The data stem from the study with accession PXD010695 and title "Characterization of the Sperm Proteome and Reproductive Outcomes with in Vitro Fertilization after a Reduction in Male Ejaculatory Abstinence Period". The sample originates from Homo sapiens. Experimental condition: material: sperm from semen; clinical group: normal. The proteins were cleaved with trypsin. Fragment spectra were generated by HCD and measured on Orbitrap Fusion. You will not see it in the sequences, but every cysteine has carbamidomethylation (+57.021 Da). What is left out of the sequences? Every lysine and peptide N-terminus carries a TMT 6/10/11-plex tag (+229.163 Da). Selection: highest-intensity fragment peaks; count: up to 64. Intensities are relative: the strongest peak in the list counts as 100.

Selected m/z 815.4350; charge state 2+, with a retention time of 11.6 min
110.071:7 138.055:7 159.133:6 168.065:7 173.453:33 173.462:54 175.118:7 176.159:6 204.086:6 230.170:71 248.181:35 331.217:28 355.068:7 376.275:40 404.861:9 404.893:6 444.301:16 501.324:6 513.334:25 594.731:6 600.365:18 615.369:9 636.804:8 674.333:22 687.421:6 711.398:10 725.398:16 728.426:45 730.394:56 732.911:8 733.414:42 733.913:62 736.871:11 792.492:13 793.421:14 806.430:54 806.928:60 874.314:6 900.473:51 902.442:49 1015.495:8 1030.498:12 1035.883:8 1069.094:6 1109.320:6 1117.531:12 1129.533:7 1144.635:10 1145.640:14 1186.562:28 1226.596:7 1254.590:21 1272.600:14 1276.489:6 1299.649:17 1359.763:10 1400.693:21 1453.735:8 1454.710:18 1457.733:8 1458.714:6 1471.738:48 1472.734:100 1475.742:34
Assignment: TIGNN(+0.98)GDQSHK
Reliability: high
Close rivals: n/a
Elemental formula: C62[13C]8H114N18[15N]2O24
Calculated mass: 1628.8524 Da
Precursor error: +1.9 ppm
Share of listed intensity explained: 48%
Bonds covered: 9 of 10
Species: Homo sapiens
Precursor neutral mass: 1628.855 Da
Order not fixed by the main ion series: G6-D7
Explained peaks:
  110.071 imm(H)
  230.170 whole tag
  331.217 b1
  376.275 y1
  444.301 b2
  501.324 b3
  513.334 y2
  600.365 y3
  615.369 b4
  711.398 y4-NH3
  728.426 y4
  730.394 b5
  806.430 p-H2O++
  806.928 p-H2O++ 13C
  900.473 y6
  902.442 b7
  1015.495 y7
  1030.498 b8
  1117.531 b9
  1129.533 y8
  1186.562 y9
  1226.596 a10
  1254.590 b10
  1299.649 y10